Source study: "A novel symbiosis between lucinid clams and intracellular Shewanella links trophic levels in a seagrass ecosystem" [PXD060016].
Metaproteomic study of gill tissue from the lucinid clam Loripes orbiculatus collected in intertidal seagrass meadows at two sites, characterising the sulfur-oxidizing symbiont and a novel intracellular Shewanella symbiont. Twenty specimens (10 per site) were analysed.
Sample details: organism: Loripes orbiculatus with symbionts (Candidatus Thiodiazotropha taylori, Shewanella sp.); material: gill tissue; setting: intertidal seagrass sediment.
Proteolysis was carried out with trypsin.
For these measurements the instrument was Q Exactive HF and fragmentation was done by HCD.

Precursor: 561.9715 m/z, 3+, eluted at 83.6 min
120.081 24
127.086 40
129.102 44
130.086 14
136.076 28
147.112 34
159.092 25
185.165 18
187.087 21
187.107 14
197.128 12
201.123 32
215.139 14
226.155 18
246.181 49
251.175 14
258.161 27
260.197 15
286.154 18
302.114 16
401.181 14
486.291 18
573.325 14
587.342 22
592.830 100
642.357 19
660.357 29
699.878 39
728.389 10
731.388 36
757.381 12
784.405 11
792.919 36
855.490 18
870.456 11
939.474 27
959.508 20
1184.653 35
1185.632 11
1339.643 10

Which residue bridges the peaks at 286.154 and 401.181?
Difference 115.027, in line with aspartate (D) (residue mass 115.027).

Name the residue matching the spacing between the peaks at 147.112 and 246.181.
Difference 99.069, in line with valine (V) (residue mass 99.068).

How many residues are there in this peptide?
14 residues long.

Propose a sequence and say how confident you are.
VWDVPKEENILDVK
Certainty: 99%

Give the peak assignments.
129.102 [y1-H2O+]; 130.086 [y1-NH3+]; 147.112 [y1+]; 159.092 [immonium W]; 197.128 [int(VP)]; 226.155 [int(PK)]; 246.181 [y2+]; 258.161 [a2+]; 286.154 [b2+]; 302.114 [int(WD)]; 401.181 [b3+]; 592.830 [y10++]; 642.357 [y11++]; 699.878 [y12++]; 784.405 [y13-NH3++]; 792.919 [y13++]; 959.508 [y8+]; 1184.653 [y10+]

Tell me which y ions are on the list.
y1, y2, y8, y10, y11, y12 and y13.

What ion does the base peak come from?
Peak m/z 592.830 -> y10++: the last 10 residues (PKEENILDVK), charge 2+.

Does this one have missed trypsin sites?
Missed cleavages: 1; C-terminal to K6.